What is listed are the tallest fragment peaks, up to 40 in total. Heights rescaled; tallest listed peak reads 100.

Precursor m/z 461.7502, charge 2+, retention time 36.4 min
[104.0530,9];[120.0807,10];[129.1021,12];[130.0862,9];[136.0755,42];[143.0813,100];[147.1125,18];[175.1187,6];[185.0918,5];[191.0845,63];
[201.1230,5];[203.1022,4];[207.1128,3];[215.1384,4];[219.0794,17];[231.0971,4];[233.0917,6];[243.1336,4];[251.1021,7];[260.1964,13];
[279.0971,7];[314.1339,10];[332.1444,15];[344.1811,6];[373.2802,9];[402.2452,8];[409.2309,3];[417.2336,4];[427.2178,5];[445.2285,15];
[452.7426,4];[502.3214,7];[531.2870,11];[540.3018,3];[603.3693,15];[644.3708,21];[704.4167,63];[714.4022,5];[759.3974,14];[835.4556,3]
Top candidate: SMTTELLK (0.99)
Formula: C39H71N9O14S
Precursor mass error: +1.9 ppm
Bonds covered: 7 of 7
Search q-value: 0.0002
Order taken from the database: none
Assigned peaks: {"104.0530": "immonium M", "129.1021": "y1-H2O", "130.0862": "y1-NH3", "147.1125": "y1", "185.0918": "internal TT-H2O", "191.0845": "a2", "203.1022": "internal TT", "215.1384": "internal EL-CO", "219.0794": "b2", "231.0971": "internal TE", "243.1336": "internal EL", "260.1964": "y2", "314.1339": "internal TTE-H2O", "332.1444": "internal TTE", "344.1811": "internal TEL", "373.2802": "y3", "409.2309": "y7-H2O++", "445.2285": "internal TTEL", "452.7426": "precursor-H2O++", "502.3214": "y4", "603.3693": "y5", "704.4167": "y6", "835.4556": "y7"}

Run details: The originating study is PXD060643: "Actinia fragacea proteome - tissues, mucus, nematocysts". Organism: Actinia fragacea. Experimental condition: material: nematocysts; extract: SDT buffer protein extract, trypsin digest. Protease: trypsin. Note that the instrument was Q Exactive HF.